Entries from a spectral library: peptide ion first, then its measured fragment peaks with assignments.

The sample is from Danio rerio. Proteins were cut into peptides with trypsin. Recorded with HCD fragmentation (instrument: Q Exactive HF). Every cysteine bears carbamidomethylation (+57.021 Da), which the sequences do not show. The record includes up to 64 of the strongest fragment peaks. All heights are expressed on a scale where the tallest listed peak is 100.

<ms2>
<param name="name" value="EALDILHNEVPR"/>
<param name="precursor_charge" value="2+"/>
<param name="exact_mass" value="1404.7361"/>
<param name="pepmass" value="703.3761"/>
<mz_values>110.0718 120.0814 129.1031 136.0760 143.1185 147.1131 173.0924 173.1289 175.1190 185.1656 187.1084 201.0878 201.1232 212.7825 212.8085 228.1351 229.1190 255.1099 255.1447 268.1665 271.1763 272.1724 296.1598 297.1565 299.1721 318.1448 340.1978 353.2206 354.1780 358.2103 365.1824 368.1923 371.2390 376.1956 386.2042 396.2238 405.1776 411.1879 429.1985 432.7404 439.2683 457.2753 467.2596 489.2782 500.2847 514.2883 524.2704 533.2330 542.2825 546.7930 603.3370 614.3269 638.8525 685.3608 694.3691 751.3851 792.4233 864.4702 977.5511 1035.5065 1058.5264 1092.5841 1134.5818 1205.6506</mz_values>
<intensity_values>13 18 16 13 8 12 16 12 15 9 20 36 16 13 19 12 15 8 8 9 11 38 14 15 12 9 8 8 11 8 8 16 18 20 11 23 15 29 39 8 10 10 16 11 10 12 8 8 20 13 21 48 9 8 41 100 8 85 31 9 11 40 10 10</intensity_values>
<ion>"immonium H" "" "" "" "" "" "a2" "" "y1" "" "" "b2" "internal LD-CO" "" "" "" "internal LD" "" "y2-NH3" "" "" "y2" "b3-H2O" "" "" "" "" "" "" "" "" "" "y3" "y6++" "" "" "" "b4-H2O" "b4" "y7++" "" "" "" "y8++" "y4" "a5" "b5-H2O" "" "b5" "y9++" "y10++" "y5" "y11++" "" "precursor-H2O++" "y6" "b7" "y7" "y8" "b9" "" "y9" "b10" "y10"</ion>
</ms2>
P(correct): 0.99